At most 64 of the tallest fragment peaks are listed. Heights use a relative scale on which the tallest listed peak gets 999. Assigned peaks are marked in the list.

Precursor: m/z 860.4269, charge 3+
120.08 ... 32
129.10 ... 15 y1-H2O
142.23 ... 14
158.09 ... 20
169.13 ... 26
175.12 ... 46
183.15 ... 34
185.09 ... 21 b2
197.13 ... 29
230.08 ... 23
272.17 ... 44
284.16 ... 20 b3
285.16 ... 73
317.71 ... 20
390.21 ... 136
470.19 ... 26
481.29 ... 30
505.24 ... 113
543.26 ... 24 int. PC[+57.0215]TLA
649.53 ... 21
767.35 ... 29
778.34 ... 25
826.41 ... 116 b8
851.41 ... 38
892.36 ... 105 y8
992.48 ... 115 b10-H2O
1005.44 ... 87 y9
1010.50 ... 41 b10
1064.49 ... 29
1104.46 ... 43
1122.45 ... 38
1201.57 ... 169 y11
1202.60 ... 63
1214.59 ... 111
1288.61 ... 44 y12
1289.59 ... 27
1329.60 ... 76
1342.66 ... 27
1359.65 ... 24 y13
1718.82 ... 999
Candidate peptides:
- SPVPC[+57.0215]TLAPSPIASPVLNEDSNDAK, 90%
Modified residues: carbamidomethylation on C5
Chemical formula: C110H179N29O40S
Precursor error: +0.2 ppm
Intensity explained: 26%
Cleavages seen: 9 of 24
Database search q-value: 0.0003
Protein: Pseudouridylate synthase RPUSD2 (LOC113501540, A0A7E5WED4)
Taxon: Trichoplusia ni
Measured neutral mass: 2578.259 Da

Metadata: Organisms in this study: Spodoptera frugiperda and Trichoplusia ni. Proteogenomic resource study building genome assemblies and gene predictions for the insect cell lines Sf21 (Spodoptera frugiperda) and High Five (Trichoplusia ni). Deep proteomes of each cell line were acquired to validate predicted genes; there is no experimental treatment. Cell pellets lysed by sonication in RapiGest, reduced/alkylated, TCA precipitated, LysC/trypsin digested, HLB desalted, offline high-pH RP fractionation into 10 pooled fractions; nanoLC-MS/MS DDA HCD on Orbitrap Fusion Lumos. Sample details: strain: High Five; material: cells; extract: tryptic peptides, high pH reversed-phase prefractionated; method: MaxQuant Andromeda peak list, HCD FTMS. Digestion protease: trypsin. The software merged each recognised isotope cluster into one peak at charge 1.